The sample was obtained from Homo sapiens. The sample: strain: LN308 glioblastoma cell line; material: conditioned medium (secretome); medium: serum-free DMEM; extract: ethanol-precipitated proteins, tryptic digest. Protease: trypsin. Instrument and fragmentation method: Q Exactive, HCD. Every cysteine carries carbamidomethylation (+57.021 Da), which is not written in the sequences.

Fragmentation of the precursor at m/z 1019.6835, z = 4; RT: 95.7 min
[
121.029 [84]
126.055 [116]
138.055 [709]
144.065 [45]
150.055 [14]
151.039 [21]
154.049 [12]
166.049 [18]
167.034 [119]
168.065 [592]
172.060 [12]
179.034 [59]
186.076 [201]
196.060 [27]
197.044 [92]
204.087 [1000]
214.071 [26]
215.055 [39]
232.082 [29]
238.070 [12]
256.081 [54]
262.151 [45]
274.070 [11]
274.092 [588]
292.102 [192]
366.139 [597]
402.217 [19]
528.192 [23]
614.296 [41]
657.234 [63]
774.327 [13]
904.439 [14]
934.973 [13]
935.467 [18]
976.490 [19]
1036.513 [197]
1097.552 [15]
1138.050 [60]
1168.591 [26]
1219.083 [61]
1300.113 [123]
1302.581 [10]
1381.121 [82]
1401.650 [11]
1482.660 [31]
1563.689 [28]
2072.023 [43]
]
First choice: KLCPDCPLLAPLN(HexNAc4Hex5NeuAc2)DSR picked at isotope +2
Confidence: probable
Could also be: -
Molecular formula: C163H269N29O86S2 | Bonds covered: 6 of 15 | Species: Bos taurus | Measured neutral mass: 4074.705 Da (M+2 peak) | Order not shown by the fragments: K1-C3, P4-D5, P7-L9, P11-D14, S15-R16
Fragment matches:
HexNAc fragment	138.055
HexNAc fragment	144.065
HexNAc-2H2O	168.065
HexNAc-H2O	186.076
HexNAc	204.087
y2	262.151
NeuAc-H2O	274.092
NeuAc	292.102
HexHexNAc	366.139
b3	402.217
Hex2HexNAc	528.192
b5	614.296
HexHexNAcNeuAc	657.234
b6	774.327
Y0²⁺	934.973
Y0²⁺ isotope	935.467
Y1²⁺	1036.513
b9	1097.552
Y2²⁺	1138.050
b10	1168.591
Y3²⁺	1219.083
Y4²⁺	1300.113
Y5²⁺	1381.121
Y1	2072.023